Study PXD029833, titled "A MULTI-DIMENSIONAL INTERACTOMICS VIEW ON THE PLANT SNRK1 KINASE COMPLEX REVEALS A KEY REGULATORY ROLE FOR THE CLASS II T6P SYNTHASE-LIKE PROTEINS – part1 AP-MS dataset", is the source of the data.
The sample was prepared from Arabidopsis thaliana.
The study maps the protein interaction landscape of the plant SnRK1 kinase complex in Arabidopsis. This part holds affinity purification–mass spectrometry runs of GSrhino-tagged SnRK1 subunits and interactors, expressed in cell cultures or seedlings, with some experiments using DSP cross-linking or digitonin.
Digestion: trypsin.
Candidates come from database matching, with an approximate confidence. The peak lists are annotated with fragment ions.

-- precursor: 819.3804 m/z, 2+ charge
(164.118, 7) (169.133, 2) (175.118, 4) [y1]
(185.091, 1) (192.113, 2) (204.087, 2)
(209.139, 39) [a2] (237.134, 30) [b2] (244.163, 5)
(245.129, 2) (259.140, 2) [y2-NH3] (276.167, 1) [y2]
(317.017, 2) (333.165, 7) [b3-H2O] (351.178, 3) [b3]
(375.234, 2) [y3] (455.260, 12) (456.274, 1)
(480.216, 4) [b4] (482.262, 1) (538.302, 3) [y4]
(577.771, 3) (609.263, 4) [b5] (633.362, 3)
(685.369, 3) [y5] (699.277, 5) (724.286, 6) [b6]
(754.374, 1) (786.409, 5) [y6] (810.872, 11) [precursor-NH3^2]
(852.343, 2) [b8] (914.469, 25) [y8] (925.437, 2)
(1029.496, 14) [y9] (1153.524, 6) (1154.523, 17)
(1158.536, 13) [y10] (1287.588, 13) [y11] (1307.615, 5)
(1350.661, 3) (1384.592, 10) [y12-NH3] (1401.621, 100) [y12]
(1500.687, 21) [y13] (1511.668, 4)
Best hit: HVNEEDGATFYVTR - 99%
Mods: none | Chemical formula: C71H104N20O25 | Calculated mass: 1636.7481 Da | Intensity explained: 79% | Bonds covered: 12 of 13 | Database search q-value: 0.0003 | Precursor neutral mass: 1636.746 Da
Probable second peptide in the scan: SPTPVPMGNPSDPNPK, 2+, precursor 817.89. Ions: 185.09: b2, 244.16: y2, 455.26: y4, 482.26: b5, 754.37: y7, 925.44: y9, 1153.52: y11